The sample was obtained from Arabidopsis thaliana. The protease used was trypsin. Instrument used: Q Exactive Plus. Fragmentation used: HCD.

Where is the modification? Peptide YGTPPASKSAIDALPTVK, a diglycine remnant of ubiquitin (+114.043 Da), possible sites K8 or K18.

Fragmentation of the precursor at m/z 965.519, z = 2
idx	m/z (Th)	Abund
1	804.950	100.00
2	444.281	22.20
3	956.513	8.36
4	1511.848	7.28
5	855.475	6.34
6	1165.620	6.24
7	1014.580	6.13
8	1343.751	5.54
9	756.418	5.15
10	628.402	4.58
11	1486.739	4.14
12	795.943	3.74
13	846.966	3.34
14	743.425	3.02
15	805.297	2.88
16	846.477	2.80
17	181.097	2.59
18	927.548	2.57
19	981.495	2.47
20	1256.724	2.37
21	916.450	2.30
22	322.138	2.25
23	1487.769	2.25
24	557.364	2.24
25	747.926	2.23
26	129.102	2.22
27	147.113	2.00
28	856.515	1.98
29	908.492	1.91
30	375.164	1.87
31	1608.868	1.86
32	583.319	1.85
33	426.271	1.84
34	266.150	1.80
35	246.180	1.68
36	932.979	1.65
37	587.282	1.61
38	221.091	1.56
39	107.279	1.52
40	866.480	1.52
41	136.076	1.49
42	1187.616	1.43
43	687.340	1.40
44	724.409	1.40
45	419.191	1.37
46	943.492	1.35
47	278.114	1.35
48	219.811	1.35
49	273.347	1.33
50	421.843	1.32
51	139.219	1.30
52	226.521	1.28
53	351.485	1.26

So it is K8: YGTPPASK[GG]SAIDALPTVK. Localization to K8 is in line with y4 at 444.281, y6 at 628.402 and y10 at 1014.580; localization to K18 is not.

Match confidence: 0.99
Assigned peaks: 804.950 is y15^2; 444.281 is y4; 956.513 is precursor-H2O^2; 1511.848 is y14; 855.475 is y16^2; 1014.580 is y10; 1343.751 is y12; 756.418 is y14^2; 628.402 is y6; 1486.739 is b14; 795.943 is y15-H2O^2; 846.966 is y16-NH3^2; 743.425 is y7; 846.477 is y16-H2O^2; 927.548 is y9; 1256.724 is y11; 916.450 is b8; 322.138 is b3; 557.364 is y5; 129.102 is y1-H2O; 147.113 is y1; 856.515 is y8; 426.271 is y4-H2O; 266.150 is PPA internal; 246.180 is y2; 587.282 is b6; 221.091 is b2; 136.076 is imm. Y; 1187.616 is b11; 687.340 is b13^2; 419.191 is b4